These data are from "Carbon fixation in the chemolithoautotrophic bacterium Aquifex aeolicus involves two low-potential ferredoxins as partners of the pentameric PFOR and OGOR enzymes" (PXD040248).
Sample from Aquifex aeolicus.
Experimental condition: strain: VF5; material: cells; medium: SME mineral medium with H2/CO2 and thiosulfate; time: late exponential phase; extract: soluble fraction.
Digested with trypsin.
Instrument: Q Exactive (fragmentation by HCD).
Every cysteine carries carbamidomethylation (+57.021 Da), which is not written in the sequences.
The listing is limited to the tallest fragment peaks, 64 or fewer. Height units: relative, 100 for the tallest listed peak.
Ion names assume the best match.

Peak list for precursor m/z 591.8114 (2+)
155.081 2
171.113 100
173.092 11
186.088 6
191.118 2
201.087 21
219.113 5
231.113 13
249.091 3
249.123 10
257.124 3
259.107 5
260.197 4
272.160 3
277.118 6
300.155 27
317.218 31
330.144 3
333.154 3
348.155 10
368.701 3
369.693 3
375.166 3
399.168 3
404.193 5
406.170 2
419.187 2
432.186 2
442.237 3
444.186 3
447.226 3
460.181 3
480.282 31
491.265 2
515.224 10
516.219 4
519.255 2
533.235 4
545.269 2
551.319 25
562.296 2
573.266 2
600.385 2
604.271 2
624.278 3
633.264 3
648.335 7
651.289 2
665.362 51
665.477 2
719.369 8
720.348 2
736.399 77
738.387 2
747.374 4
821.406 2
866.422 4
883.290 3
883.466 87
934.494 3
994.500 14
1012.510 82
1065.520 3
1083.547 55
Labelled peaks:
mz,ion
171.11,b(2)
173.09,internal AE-CO
186.09,internal AN
191.12,internal FA-CO
201.09,internal AE
219.11,internal FA
249.12,internal EF-CO
257.12,internal ANA
259.11,internal EF-H2O
260.20,y(2)
272.16,a(3)
277.12,internal EF
300.16,b(3)
317.22,y(3)
330.14,internal AEF-H2O
333.15,internal FAN
348.16,internal AEF
368.70,y(7) 2+
404.19,internal FANA
406.17,internal NAYG
442.24,y(8) 2+
447.23,b(4)
480.28,y(4)
551.32,y(5)
648.34,y(6)-NH3
665.36,y(6)
719.37,y(7)-NH3
736.40,y(7)
883.47,y(8)
994.50,y(9)-H2O
1012.51,y(9)
1083.55,y(10)
Rank 1: VAEFANAYGLK
Match confidence: 0.99
Next best: none
Molecular formula: C55H83N13O16
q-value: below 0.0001
Neutral mass: 1181.608 Da